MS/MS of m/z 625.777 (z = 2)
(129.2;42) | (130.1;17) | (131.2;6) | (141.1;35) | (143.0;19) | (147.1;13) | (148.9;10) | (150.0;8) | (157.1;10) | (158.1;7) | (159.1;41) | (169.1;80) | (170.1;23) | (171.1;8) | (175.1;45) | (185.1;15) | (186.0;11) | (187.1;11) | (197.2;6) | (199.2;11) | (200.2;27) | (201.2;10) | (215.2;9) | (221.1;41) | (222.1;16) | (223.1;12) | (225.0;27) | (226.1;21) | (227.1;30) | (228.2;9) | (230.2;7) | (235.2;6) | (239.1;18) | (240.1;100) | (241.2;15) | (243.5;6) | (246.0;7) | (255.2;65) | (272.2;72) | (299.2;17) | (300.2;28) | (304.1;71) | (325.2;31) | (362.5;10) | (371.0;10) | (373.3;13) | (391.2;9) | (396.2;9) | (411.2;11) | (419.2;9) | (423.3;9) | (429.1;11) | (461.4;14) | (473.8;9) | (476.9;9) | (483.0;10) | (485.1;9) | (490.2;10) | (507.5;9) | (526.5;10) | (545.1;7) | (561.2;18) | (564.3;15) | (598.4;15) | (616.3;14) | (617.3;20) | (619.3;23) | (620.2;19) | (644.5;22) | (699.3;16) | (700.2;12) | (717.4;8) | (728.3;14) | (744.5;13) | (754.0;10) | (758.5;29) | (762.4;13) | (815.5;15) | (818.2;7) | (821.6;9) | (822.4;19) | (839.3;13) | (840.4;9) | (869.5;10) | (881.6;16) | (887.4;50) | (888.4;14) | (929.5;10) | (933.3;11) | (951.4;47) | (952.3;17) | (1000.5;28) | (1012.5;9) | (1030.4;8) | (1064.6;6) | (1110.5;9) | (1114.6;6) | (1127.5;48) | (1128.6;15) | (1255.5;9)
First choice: WLENM[Oxidation]AADER [secure]
Calculated monoisotopic mass: 1249.5397 Da
Cleavages seen: 8 of 9
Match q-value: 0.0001
Peaks accounted for: 272.2 (a2) | 304.1 (y2) | 951.4 (y8) | 175.1 (y1) | 300.2 (b2) | 822.4 (y7) | 561.2 (y5) | 952.3 (y8 isotope) | 429.1 (b3) | 411.2 (b3-H2O) | 490.2 (y4) | 157.1 (y1-H2O) | 419.2 (y3) | 1064.6 (y9)

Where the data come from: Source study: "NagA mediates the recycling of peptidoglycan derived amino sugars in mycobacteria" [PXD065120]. The sample analysed here came from Mycolicibacterium smegmatis. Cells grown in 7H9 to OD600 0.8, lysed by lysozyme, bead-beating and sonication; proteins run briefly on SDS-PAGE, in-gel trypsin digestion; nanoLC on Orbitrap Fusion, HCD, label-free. Conditions of this sample: material: whole cells; medium: Middlebrook 7H9; time: mid-exponential phase (OD600 0.8); genotype: nagA deletion mutant. The protease used was trypsin. Measurements were performed with Orbitrap Fusion as the instrument. MS2 resolution: low (0.5 m/z tolerance).